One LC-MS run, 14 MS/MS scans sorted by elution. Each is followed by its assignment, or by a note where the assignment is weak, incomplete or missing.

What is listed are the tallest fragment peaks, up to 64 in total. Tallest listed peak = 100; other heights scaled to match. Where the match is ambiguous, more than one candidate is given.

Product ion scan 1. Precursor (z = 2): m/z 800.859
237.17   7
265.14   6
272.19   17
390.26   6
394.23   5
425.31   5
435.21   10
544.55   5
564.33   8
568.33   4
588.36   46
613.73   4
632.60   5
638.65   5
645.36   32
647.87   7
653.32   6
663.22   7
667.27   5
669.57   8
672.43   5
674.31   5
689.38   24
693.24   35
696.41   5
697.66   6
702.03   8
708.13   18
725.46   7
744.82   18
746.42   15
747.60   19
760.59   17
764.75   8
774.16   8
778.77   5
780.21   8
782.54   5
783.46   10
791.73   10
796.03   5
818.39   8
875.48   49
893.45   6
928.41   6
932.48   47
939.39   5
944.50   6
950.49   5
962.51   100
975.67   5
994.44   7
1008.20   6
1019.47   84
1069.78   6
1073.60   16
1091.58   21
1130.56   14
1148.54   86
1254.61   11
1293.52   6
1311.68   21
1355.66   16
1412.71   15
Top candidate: STTYESGE[Carbamidomethyl]TPTGGTR (confidence 40%) / STTYE[Carbamidomethyl]SGETPTGGTR (confidence 30%)
Localization is not certain.
Matched peaks (best match):
y4	390.26
y6	588.36
y7	689.38
y8	875.48
y9	932.48
y10	1019.47
y11	1148.54
y12	1311.68
y13	1412.71
y7-NH3	672.43
y11-H2O	1130.56
y12-H2O	1293.52
b3-H2O	272.19
b4-H2O	435.21
b5-H2O	564.33
a4	425.31
prec-H2O++	791.73

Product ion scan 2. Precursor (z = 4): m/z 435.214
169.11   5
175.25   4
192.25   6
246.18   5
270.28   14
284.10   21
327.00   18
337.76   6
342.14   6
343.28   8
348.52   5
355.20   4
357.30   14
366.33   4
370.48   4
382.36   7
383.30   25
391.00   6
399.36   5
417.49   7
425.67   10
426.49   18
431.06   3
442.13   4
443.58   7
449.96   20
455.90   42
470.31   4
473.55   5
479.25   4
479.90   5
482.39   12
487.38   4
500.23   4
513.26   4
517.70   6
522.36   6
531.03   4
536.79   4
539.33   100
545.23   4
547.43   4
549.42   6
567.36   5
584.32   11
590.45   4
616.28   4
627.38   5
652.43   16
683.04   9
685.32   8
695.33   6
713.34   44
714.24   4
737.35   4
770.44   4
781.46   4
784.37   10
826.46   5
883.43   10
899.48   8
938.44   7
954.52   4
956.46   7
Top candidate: EGDAPRESNEIGVHAR via the M+1 peak (confidence 99%)
Matched peaks:
y1	175.25
y2	246.18
y3	383.30
y4	482.39
y5	539.33
y5++	270.28
y6	652.43
y6++	327.00
y7	781.46
y12++	683.04
y12+++	455.90
b5	470.31
b9	956.46
y5-NH3	522.36
b2-H2O	169.11
b3-H2O	284.10
b4-H2O	355.20
b9-H2O	938.44
y12-H2O+++ or y12-NH3+++	449.96

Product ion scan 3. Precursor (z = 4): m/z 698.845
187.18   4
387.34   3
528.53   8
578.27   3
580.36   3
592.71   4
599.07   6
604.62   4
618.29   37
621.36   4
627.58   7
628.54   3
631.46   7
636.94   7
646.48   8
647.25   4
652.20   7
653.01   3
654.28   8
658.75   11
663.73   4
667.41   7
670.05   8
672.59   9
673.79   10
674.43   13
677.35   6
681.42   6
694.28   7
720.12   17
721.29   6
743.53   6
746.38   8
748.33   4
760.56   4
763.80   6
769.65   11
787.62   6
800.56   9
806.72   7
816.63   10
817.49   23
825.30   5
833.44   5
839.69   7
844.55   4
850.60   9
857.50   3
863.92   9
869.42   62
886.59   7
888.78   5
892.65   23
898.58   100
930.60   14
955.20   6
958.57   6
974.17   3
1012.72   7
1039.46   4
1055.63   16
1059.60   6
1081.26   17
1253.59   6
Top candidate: VSGTSAKHDDQQVGKGHELADEDVLR via the M+1 peak (confidence 99%)
Matched peaks:
y3	387.34
y6	746.38
y7	817.49
y8	930.60
y9	1059.60
y11	1253.59
y13++	720.12
y14++	769.65
y15++	833.44
y17++	955.20
y18++	1012.72
y22+++	816.63
y24+++	869.42
y25+++	898.58
b2	187.18
y7-NH3	800.56
y19++ or b21++	1081.26

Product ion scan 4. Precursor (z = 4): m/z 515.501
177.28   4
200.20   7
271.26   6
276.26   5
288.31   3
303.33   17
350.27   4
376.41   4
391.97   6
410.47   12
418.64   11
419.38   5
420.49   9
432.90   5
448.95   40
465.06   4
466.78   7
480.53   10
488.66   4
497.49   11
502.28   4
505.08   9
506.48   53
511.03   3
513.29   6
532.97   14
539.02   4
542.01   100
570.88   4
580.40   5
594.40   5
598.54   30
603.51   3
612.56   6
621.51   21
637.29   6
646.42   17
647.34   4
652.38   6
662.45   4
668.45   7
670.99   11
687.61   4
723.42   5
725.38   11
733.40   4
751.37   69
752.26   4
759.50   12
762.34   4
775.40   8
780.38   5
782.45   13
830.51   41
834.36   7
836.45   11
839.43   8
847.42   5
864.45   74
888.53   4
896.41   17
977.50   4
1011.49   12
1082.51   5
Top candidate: LVHDN[Deamidated]GNIIADGGGGYSDKR (confidence 95%)
Matched peaks:
y2	303.33
y5	668.45
y6	725.38
y7	782.45
y8	839.43
y8++	420.49
y9	896.41
y9++	448.95
y10	1011.49
y10++	506.48
y11	1082.51
y11++	542.01
y12++	598.54
b3	350.27
b5	580.40
b6	637.29
b7	751.37
b8	864.45
b9	977.50
y10-H2O++	497.49
b7-H2O	733.40
b8-NH3	847.42
a8	836.45
b7 isotope	752.26

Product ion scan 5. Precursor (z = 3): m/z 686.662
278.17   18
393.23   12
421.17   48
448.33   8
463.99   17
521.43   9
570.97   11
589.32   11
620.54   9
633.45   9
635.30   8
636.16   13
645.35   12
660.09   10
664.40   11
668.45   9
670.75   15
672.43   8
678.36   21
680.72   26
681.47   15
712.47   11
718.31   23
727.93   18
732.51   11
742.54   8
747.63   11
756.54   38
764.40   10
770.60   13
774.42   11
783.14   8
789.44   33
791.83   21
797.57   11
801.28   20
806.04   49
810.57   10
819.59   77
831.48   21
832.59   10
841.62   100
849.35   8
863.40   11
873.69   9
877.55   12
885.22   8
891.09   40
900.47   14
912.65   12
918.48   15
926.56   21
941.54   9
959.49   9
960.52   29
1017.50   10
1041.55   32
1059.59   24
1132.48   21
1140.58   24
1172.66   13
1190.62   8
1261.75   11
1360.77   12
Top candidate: HN[Ammonia-loss]GEPAETVVDHGQGVAVMK (confidence 75%)
Matched peaks:
y2	278.17
y4	448.33
y7	732.51
y8	789.44
y9	926.56
y9++	463.99
y10	1041.55
y10++	521.43
y11	1140.58
y11++	570.97
y12++	620.54
y13++	670.75
y16++	819.59
y18++	912.65
b4	421.17
b6	589.32
b7	718.31
b9	918.48
b10	1017.50
b11	1132.48
b12++	635.30
b14++	727.93
b15++	756.54
b16++	806.04
b17++	841.62
b18++	891.09
y16-H2O++	810.57
b8-H2O	801.28
b9-H2O	900.47
prec-H2O+++	680.72

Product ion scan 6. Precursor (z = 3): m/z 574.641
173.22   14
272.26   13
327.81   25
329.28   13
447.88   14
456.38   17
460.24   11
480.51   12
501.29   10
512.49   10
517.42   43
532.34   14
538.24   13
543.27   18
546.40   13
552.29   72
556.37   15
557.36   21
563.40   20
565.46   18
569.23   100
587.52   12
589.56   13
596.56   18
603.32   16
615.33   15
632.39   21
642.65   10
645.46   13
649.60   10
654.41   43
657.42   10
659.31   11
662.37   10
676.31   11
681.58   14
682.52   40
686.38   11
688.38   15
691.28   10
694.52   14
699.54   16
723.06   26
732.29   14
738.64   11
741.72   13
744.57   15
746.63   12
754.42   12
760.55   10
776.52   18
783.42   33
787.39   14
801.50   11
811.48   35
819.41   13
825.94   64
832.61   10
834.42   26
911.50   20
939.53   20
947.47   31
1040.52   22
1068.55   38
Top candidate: [Carbamidomethyl]-RLEIIEQEHGVWR (confidence 45%) / [Carbamidomethyl]-RLEILEQEHGVWR (confidence 10%) / RLE[Carbamidomethyl]IIEQEHGVWR (confidence 10%)
Matched peaks (best match):
y3	460.24
y4	517.42
y5	654.41
y5++	327.81
y6	783.42
y7	911.50
y8	1040.52
b5	682.52
b6	811.48
b7	939.53
b8	1068.55
b9++	603.32
b11++	681.58
y7++ or b3	456.38

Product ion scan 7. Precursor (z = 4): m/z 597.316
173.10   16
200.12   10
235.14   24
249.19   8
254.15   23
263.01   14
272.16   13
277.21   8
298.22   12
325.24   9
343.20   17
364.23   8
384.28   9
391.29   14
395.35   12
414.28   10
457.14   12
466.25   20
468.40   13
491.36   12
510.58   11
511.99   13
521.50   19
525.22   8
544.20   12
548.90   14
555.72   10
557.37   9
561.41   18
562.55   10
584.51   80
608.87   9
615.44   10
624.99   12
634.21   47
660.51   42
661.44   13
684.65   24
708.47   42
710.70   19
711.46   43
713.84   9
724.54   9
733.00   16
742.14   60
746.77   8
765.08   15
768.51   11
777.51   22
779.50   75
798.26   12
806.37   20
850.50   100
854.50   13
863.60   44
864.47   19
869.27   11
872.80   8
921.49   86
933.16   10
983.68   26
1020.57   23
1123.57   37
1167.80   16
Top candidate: LYNIGVDGADTVAINTDKQHLK via the M+1 peak (confidence 99%)
Matched peaks:
y6	768.51
y8	983.68
y9++	548.90
y10	1167.80
y10++	584.51
y11++	634.21
y12++	684.65
y13++	742.14
y14++	777.51
y15++	806.37
y16++	863.60
b2	277.21
b3	391.29
b5	561.41
b6	660.51
a2	249.19
b6 isotope	661.44

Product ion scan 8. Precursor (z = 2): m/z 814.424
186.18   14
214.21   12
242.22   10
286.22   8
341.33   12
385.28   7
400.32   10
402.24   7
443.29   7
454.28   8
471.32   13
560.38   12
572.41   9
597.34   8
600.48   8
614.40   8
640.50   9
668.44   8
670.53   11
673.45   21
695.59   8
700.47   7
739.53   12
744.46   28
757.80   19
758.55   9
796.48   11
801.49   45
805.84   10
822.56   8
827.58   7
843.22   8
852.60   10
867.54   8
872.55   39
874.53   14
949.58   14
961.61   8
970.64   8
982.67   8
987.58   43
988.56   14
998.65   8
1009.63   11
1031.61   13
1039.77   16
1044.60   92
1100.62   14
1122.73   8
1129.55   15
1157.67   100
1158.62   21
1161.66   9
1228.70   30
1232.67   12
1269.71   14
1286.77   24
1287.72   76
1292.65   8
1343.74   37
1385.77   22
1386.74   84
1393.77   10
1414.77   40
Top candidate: NVADAID[Carbamidomethyl]AGATGLAVGR (confidence 70%)
Matched peaks:
y4	402.24
y6	572.41
y7	673.45
y8	744.46
y9	801.49
y10	872.55
y11	1044.60
y12	1157.67
y13	1228.70
y14	1343.74
y15	1414.77
b2	214.21
b4	400.32
b5	471.32
b8	827.58
y4-NH3	385.28
b5-NH3	454.28
b9-NH3	867.54
a2	186.18
a5	443.29
a14	1269.71
y12 isotope	1158.62

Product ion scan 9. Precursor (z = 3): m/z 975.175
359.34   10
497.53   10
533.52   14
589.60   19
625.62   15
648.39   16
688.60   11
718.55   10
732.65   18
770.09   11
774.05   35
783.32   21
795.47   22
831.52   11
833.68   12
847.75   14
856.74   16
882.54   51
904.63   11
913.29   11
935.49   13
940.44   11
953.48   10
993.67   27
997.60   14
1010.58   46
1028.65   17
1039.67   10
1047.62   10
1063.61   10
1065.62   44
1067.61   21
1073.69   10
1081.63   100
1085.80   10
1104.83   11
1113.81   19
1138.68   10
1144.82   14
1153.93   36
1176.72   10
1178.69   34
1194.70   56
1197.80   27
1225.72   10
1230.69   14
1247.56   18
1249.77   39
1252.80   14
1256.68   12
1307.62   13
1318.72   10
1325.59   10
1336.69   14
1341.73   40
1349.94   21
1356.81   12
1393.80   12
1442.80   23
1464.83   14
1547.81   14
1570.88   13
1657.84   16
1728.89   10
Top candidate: QPPVNPH[Carbamidomethyl]ALALASGATFIAQSFSSDALR (confidence 60%)
Matched peaks:
y3	359.34
y6	648.39
y7	795.47
y8	882.54
y9	1010.58
y10	1081.63
y11	1194.70
y12	1341.73
y13	1442.80
y15	1570.88
y16	1657.84
y17	1728.89
y26++	1349.94
b22++	1138.68
b24++	1225.72
b26++	1318.72
y10-H2O	1063.61
y11-H2O	1176.72
b11-NH3	1178.69
b12-NH3	1249.77
b13-NH3	1336.69
b14-NH3	1393.80
b15-NH3	1464.83
b15-H2O++	732.65
b17-H2O++ or y17-NH3++	856.74
b18-H2O++ or y18-NH3++	913.29
b9-H2O or y9-NH3	993.67

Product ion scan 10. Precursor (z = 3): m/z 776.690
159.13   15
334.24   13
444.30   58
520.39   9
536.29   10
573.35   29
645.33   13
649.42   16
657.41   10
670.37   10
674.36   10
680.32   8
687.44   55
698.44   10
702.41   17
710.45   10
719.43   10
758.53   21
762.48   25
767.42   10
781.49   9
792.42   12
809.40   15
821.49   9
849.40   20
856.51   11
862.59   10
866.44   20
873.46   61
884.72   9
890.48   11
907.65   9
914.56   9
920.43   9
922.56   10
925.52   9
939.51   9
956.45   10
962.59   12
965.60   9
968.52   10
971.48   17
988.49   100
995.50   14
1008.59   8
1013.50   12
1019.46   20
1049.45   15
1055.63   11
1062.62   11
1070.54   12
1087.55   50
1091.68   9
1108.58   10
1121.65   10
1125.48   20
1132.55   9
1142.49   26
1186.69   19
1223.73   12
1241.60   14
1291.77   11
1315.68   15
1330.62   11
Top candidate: GEFVD[Carbamidomethyl]NFFEVVDWNEPATR (confidence 65%)
Matched peaks:
y4	444.30
y5	573.35
y6	687.44
y7	873.46
y8	988.49
y9	1087.55
y10	1186.69
y11	1315.68
y14++	862.59
b3	334.24
b7	866.44
b8	1013.50
b9	1142.49
b10	1241.60
b13++	821.49
y6-NH3	670.37
y8-NH3	971.48
y9-NH3	1070.54
b7-NH3	849.40
b8-H2O	995.50
b6 or b12-H2O++	719.43
imm W	159.13

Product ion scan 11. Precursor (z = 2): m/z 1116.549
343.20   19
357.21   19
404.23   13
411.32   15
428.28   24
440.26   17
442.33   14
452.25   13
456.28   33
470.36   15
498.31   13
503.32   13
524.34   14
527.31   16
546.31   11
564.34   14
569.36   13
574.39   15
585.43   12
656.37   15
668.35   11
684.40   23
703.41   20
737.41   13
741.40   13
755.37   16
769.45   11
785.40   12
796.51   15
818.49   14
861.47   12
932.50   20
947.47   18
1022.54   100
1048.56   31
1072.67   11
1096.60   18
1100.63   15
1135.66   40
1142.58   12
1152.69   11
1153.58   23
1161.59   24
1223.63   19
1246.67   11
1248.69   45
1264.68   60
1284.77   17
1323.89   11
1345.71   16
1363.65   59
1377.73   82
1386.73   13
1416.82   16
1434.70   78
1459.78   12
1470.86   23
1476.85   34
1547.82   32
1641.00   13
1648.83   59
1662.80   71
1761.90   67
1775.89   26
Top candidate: AGVDLIDLADSLTEDEAVEGAK via the M+1 peak (confidence 99%)
Matched peaks:
y4	404.23
y5	503.32
y6	574.39
y7	703.41
y8	818.49
y9	947.47
y10	1048.56
y11	1161.59
y12	1248.69
y13	1363.65
y14	1434.70
y15	1547.82
y16	1662.80
y17	1775.89
b4	343.20
b5	456.28
b6	569.36
b7	684.40
b13	1284.77
a5	428.28
a7	656.37
a8	769.45

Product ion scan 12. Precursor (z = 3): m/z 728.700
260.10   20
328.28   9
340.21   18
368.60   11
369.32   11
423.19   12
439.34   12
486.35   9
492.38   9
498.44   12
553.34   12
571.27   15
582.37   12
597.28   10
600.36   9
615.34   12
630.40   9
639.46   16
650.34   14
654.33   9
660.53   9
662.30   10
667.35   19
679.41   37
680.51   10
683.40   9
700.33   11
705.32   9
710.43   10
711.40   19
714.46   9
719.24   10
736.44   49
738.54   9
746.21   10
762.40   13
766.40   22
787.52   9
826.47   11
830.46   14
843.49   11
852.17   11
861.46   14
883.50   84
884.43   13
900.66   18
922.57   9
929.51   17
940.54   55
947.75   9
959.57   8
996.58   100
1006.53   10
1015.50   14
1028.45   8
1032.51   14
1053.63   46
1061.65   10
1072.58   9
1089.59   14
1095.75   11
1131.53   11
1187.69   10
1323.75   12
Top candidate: [Carbamidomethyl]-SDYPNQVNNVLGFPFIFR (confidence 55%) / SD[Carbamidomethyl]YPNQVNNVLGFPFIFR (confidence 15%)
Localization is not certain.
Matched peaks (best match):
y4	582.37
y5	679.41
y5++	340.21
y6	826.47
y7	883.50
y8	996.58
y9	1095.75
y11	1323.75
b2	260.10
b3	423.19
b6	762.40
b7	861.46
b9	1089.59
y11++ or y5-NH3	662.30
y5 isotope	680.51
y7 isotope	884.43

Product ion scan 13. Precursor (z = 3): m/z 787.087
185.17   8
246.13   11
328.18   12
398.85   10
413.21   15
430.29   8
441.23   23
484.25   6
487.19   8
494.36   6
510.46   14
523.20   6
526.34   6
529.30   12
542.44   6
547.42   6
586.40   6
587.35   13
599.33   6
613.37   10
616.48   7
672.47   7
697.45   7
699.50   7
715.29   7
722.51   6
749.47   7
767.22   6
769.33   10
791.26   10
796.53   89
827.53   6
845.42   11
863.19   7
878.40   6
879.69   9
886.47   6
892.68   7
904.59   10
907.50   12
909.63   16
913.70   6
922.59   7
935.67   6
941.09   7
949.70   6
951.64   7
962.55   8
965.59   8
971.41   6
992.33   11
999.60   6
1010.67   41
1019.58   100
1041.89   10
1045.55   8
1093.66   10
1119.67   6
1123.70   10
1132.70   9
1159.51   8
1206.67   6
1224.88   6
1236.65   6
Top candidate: no reliable match

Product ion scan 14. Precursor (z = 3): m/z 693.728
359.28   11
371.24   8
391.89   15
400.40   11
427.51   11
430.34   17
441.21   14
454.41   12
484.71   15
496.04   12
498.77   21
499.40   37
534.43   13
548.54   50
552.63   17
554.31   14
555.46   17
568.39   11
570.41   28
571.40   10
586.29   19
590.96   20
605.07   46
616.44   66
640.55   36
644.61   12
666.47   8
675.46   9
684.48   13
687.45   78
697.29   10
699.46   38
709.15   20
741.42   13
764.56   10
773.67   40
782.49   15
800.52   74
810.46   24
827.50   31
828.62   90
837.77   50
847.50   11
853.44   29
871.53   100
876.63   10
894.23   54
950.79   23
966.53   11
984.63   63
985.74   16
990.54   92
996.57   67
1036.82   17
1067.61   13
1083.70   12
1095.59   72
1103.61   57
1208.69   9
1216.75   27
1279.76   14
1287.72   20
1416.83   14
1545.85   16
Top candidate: VAERN[Deamidated]GLSPAVLALAWALAR (confidence 90%)
Matched peaks:
y3	359.28
y4	430.34
y5	616.44
y6	687.45
y7	800.52
y8	871.53
y9	984.63
y10	1083.70
y19++	990.54
b7	741.42
b7++	371.24
b10	996.57
b10++	498.77
b11	1095.59
b11++	548.54
b12	1208.69
b12++	605.07
b13	1279.76
b13++	640.55
b14++	697.29
y7-H2O	782.49
y9-H2O	966.53
b5-NH3	554.31
b8-H2O	810.46
y9 isotope	985.74

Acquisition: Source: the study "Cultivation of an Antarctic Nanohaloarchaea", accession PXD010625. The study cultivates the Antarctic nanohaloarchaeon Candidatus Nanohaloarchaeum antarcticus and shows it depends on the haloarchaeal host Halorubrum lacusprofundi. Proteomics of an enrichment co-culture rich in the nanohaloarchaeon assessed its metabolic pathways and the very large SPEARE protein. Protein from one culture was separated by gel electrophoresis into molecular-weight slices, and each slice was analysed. Sample conditions: run type: fraction series; organism: Candidatus Nanohaloarchaeum antarcticus with Halorubrum lacusprofundi (enrichment co-culture); material: cells (whole cell protein extract); extract: SDS-PAGE gel slice, in-gel trypsin digest; fraction: gel slice below 52 kDa. Proteins were subjected to digestion with trypsin. Mass spectrometer: Orbitrap Fusion Lumos. Fragment tolerance: 0.5 m/z.